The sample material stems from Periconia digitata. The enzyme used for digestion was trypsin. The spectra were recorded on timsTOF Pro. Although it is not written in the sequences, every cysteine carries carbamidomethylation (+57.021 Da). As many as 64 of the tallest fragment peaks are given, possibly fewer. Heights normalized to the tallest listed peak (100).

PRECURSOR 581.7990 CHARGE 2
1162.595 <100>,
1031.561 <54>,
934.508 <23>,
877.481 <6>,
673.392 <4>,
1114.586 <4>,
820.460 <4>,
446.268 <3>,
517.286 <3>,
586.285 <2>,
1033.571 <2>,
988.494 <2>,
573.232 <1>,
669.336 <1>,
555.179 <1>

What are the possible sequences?
MPGGFNITAVR, confident, 99%

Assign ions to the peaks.
m/z 446.268: y_4
m/z 673.392: y_6
m/z 820.460: y_7
m/z 877.481: y_8
m/z 934.508: y_9
m/z 1031.561: y_10
m/z 1162.595: precursor

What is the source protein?
Fatty acid synthase subunit alpha (PDIGIT_LOCUS13350, A0A9W4UQV6), residues 234 to 244.

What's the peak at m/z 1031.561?
For m/z 1031.561, the assignment is y_10: the last 10 residues (PGGFNITAVR), charge 1+.

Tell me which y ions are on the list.
y4, y6, y7, y8, y9 and y10.

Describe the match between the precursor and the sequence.
By calculation the m/z is 581.8055, which means an error of -11.2 ppm.